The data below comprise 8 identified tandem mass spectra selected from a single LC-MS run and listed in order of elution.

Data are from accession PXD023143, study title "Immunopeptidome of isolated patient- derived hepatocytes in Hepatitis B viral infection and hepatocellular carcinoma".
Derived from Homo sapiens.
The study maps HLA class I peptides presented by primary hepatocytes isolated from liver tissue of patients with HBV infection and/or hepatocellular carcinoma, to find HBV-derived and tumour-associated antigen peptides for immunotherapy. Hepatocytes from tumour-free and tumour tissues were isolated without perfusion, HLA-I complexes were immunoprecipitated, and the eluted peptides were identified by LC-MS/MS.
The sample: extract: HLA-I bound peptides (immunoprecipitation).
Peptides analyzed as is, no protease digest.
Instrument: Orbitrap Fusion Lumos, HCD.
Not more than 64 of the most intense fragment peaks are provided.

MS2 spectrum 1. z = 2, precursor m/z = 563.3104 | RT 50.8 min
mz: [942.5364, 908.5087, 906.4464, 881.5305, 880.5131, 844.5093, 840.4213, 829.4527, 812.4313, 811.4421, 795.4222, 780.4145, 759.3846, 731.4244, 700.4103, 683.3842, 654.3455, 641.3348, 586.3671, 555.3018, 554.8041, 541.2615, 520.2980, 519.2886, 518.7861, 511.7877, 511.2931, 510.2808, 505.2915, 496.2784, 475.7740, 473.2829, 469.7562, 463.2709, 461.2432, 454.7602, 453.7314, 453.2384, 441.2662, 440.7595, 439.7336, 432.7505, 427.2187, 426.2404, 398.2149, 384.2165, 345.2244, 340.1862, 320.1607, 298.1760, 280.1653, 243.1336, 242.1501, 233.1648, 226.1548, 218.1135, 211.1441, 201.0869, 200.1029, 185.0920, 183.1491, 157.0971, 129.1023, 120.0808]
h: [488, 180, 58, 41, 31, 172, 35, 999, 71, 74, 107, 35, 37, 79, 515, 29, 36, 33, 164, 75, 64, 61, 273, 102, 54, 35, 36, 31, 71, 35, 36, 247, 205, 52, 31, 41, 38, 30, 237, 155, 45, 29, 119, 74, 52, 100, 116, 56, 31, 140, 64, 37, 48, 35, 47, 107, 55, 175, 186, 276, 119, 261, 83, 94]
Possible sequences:
  KPKM[Oxidation]FFIQA 90%
Matched peaks: 200.1029 [y2-H2O] | 908.5087 [b7] | 201.0869 [y2-NH3] | 844.5093 [b7-CH4SO] | 218.1135 [y2] | 795.4222 [b6] | 120.0808 [immonium F] | 731.4244 [b6-CH4SO] | 518.7861 [b8^2] | 398.2149 [b6^2] | 226.1548 [b2] | 454.7602 [b7^2] | 461.2432 [y4-NH3] | 880.5131 [a7]
Apparently also in the isolation window: SPIENIQRVA, charge 2, m/z 563.82; its peaks: 185.0920 [b2] | 298.1760 [b3] | 345.2244 [y3] | 427.2187 [b4] | 473.2829 [y4] | 541.2615 [b5] | 586.3671 [y5] | 654.3455 [b6] | 700.4103 [y6] | 829.4527 [y7] | 942.5364 [y8]

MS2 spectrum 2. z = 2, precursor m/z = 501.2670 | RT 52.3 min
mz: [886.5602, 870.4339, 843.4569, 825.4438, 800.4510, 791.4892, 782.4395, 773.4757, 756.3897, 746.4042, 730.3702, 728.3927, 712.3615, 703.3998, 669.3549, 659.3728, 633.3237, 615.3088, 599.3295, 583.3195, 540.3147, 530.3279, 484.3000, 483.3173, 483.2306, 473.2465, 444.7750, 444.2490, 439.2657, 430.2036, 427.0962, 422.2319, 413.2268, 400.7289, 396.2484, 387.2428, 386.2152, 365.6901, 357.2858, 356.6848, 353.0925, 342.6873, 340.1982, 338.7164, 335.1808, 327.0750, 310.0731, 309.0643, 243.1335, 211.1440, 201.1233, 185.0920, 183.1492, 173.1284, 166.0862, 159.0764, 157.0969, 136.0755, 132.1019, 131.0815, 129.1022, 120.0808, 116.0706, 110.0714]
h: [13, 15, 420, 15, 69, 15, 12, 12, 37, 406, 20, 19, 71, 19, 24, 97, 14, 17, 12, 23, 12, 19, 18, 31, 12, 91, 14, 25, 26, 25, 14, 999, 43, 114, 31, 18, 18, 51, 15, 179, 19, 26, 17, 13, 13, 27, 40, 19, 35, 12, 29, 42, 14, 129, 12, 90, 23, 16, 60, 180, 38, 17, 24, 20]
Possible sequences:
  SAPSERLEL 99%
Matched peaks: 422.2319 [y7^2] | 843.4569 [y7] | 746.4042 [y6] | 131.0815 [a2] | 659.3728 [y5] | 159.0764 [b2] | 712.3615 [internal PSERLE] | 132.1019 [y1] | 413.2268 [y7-H2O^2] | 185.0920 [internal PS] | 243.1335 [y2-H2O] | 157.0969 [internal PS-CO] | 583.3195 [internal PSERL] | 728.3927 [y6-H2O] | 530.3279 [y4] | 825.4438 [y7-H2O] | 870.4339 [b8]

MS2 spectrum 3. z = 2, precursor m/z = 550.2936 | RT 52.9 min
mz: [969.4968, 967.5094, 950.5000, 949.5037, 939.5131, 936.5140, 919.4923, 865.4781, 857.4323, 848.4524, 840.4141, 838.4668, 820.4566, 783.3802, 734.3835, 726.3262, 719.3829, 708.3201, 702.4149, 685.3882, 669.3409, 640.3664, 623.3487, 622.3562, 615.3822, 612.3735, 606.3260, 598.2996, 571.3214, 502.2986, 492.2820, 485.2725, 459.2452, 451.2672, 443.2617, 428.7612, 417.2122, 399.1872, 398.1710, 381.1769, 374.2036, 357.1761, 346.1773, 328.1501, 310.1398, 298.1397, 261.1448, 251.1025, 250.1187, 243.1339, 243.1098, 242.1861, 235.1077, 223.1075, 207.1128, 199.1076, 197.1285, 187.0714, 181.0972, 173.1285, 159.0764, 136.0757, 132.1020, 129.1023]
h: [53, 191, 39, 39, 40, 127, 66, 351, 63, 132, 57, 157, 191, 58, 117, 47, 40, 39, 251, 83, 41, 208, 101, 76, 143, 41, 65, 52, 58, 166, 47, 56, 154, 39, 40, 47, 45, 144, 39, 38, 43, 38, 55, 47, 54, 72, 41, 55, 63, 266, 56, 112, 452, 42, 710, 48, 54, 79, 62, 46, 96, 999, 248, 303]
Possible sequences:
  YAYSLKNQI 99%
Matched peaks: 136.0757 [immonium Y] | 207.1128 [a2] | 235.1077 [b2] | 865.4781 [y7] | 243.1339 [y2-NH3] | 702.4149 [y6] | 132.1020 [y1] | 502.2986 [y4] | 615.3822 [y5] | 848.4524 [y7-NH3] | 936.5140 [y8] | 242.1861 [internal LK] | 685.3882 [y6-NH3] | 919.4923 [y8-NH3] | 243.1098 [internal NQ] | 485.2725 [y4-NH3] | 251.1025 [internal YS] | 492.2820 [internal YSLK] | 374.2036 [y3] | 223.1075 [internal YS-CO] | 443.2617 [internal SLKN] | 398.1710 [b3] | 357.1761 [y3-NH3]

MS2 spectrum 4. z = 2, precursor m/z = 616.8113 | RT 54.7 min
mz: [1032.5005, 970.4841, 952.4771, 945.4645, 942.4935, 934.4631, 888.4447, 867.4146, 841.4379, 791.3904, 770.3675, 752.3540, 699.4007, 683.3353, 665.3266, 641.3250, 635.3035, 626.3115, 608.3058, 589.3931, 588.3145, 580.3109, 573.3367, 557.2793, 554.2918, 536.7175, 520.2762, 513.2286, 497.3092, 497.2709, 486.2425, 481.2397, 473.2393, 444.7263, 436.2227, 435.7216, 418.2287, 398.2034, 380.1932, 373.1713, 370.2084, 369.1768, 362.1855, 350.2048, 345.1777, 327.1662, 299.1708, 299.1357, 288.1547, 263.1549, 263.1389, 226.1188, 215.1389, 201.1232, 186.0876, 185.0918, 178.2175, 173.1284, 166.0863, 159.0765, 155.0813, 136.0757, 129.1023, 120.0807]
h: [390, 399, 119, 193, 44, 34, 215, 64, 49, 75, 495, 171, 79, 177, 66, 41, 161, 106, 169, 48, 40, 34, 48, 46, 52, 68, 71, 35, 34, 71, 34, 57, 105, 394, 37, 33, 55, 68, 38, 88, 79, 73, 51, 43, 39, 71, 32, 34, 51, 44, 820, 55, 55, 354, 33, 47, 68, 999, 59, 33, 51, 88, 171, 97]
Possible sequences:
  SISGPGVDKEPF 99%
Matched peaks: 173.1284 [a2] | 263.1389 [y2] | 970.4841 [b10] | 444.7263 [y8^2] | 1032.5005 [y10] | 201.1232 [b2] | 888.4447 [y8] | 945.4645 [y9] | 635.3035 [y5] | 952.4771 [b10-H2O] | 626.3115 [internal PGVDKE] | 473.2393 [y9^2] | 120.0807 [immonium F] | 373.1713 [internal DKE] | 791.3904 [y7] | 369.1768 [internal PGVD] | 497.2709 [internal PGVDK] | 327.1662 [b4-H2O] | 520.2762 [y4] | 166.0863 [y1] | 481.2397 [b6-H2O] | 288.1547 [b3] | 155.0813 [internal GP] | 841.4379 [b9] | 942.4935 [a10] | 345.1777 [b4] | 580.3109 [b7-H2O] | 299.1357 [internal SGPG] | 435.7216 [y8-H2O^2]

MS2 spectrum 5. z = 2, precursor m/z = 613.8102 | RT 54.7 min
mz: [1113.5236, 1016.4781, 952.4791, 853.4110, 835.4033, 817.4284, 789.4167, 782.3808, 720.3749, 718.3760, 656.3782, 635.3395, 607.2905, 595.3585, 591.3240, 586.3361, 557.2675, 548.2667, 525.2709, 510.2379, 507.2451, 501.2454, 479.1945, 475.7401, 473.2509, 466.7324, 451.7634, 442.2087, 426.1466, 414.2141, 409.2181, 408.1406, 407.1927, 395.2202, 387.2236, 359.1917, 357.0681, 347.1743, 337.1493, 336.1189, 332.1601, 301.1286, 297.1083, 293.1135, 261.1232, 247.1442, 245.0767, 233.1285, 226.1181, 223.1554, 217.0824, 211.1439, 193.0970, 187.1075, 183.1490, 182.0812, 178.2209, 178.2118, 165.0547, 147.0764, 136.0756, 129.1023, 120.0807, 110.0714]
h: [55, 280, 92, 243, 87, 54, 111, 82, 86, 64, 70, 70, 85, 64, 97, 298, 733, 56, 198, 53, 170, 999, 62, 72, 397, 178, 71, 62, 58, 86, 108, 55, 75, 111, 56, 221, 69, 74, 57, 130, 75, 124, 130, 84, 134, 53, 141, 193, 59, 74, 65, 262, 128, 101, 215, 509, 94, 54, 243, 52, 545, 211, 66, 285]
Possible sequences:
  LPYAM[Oxidation]KPIDY 99%
Matched peaks: 557.2675 [y9^2] | 136.0756 [immonium Y] | 182.0812 [y1] | 1016.4781 [y8] | 211.1439 [b2] | 853.4110 [y7] | 183.1490 [a2] | 525.2709 [y9-CH4SO^2] | 507.2451 [y4] | 297.1083 [y2] | 789.4167 [y7-CH4SO] | 409.2181 [b7^2] | 952.4791 [y8-CH4SO] | 835.4033 [y7-H2O] | 720.3749 [b6] | 607.2905 [internal PYAM[Oxidation]K] | 782.3808 [y6] | 332.1601 [internal PYA] | 347.1743 [internal AM[Oxidation]K] | 635.3395 [y5] | 656.3782 [b6-CH4SO] | 718.3760 [y6-CH4SO] | 479.1945 [internal PYAM[Oxidation]] | 548.2667 [y9-H2O^2] | 1113.5236 [y9] | 817.4284 [b7] | 510.2379 [internal YAM[Oxidation]K]

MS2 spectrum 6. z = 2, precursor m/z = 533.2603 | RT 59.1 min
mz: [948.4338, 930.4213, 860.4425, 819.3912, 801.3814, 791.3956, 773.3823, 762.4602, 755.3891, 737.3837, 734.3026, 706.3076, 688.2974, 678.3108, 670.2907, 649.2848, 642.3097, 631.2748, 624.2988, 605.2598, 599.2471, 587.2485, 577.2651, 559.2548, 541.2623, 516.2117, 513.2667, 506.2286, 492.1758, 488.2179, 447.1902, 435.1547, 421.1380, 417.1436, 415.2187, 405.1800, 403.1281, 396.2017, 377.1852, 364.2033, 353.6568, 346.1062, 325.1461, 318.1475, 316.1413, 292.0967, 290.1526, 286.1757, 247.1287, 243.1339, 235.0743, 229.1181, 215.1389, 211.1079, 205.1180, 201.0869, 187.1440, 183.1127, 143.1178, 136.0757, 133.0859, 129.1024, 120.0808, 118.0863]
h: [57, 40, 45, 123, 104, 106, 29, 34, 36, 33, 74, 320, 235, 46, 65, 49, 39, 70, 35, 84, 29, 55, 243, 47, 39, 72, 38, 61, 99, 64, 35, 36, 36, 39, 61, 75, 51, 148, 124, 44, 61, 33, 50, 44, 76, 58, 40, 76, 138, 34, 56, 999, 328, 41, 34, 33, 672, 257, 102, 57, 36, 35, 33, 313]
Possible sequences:
  TLAESM[Oxidation]GIEV 99%
Matched peaks: 229.1181 [y2-H2O] | 187.1440 [a2] | 215.1389 [b2] | 706.3076 [b7] | 118.0863 [y1] | 688.2974 [b7-H2O] | 247.1287 [y2] | 819.3912 [b8] | 791.3956 [a8] | 801.3814 [b8-H2O] | 286.1757 [b3] | 405.1800 [internal SM[Oxidation]GI] | 631.2748 [b6-H2O] | 415.2187 [b4] | 292.0967 [internal SM[Oxidation]G] | 948.4338 [b9] | 235.0743 [internal SM[Oxidation]] | 649.2848 [b6] | 678.3108 [a7] | 318.1475 [internal M[Oxidation]GI] | 930.4213 [b9-H2O] | 642.3097 [b7-CH4SO] | 435.1547 [internal AESM[Oxidation]] | 421.1380 [internal ESM[Oxidation]G] | 755.3891 [b8-CH4SO] | 447.1902 [internal M[Oxidation]GIE] | 243.1339 [internal IE] | 201.0869 [internal AE]

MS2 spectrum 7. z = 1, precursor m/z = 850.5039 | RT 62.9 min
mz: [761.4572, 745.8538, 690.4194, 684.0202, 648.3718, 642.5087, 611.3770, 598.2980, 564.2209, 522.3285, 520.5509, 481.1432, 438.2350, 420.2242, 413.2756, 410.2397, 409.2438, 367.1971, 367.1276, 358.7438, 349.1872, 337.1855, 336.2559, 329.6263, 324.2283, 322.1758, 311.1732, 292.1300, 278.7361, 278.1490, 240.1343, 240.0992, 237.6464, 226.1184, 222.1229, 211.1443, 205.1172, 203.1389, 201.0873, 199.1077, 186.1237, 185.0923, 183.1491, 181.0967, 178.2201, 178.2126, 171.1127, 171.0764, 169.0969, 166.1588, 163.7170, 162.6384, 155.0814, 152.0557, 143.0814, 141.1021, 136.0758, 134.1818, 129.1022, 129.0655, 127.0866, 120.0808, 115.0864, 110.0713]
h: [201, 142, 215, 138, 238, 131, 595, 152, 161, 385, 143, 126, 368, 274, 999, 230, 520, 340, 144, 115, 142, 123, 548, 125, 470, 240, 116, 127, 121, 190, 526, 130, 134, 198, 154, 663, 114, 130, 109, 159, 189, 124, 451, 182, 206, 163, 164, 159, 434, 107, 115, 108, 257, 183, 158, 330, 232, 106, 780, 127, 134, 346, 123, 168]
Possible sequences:
  APAPTPILA 99%
Matched peaks: 413.2756 [y4] | 611.3770 [y6] | 240.1343 [b3] | 409.2438 [internal PTPI] | 324.2283 [internal PIL] | 169.0969 [b2] | 522.3285 [internal PTPIL] | 438.2350 [b5] | 367.1971 [internal PAPT] | 141.1021 [a2] | 420.2242 [b5-H2O] | 648.3718 [b7] | 410.2397 [a5] | 761.4572 [b8] | 203.1389 [y2] | 337.1855 [b4]

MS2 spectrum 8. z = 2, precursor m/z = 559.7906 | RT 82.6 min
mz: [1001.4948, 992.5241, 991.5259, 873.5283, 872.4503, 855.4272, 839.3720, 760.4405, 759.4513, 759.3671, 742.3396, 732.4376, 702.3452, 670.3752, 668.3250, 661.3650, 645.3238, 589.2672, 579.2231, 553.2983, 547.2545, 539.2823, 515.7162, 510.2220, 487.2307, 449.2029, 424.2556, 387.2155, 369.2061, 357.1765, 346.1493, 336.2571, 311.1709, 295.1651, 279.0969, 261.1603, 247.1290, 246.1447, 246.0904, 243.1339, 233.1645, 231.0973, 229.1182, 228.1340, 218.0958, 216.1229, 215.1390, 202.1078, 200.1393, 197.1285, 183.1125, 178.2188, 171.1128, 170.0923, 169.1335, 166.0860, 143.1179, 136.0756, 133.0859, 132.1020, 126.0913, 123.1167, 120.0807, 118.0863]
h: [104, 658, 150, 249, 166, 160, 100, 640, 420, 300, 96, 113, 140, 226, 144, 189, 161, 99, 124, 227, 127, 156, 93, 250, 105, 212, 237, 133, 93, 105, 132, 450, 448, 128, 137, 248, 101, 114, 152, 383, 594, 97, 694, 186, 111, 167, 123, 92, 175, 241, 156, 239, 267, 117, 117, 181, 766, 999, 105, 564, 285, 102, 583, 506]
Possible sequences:
  GLYDPVNLEV 99%
Matched peaks: 136.0756 [immonium Y] | 143.1179 [a2] | 229.1182 [y2-H2O] | 118.0863 [y1] | 311.1709 [internal PVN] | 759.3671 [b7] | 171.1128 [b2] | 424.2556 [internal PVNL] | 553.2983 [internal PVNLE] | 670.3752 [y6] | 449.2029 [b4] | 872.4503 [b8] | 645.3238 [b6] | 855.4272 [b8-NH3] | 357.1765 [internal NLE] | 1001.4948 [b9] | 247.1290 [y2] | 742.3396 [b7-NH3]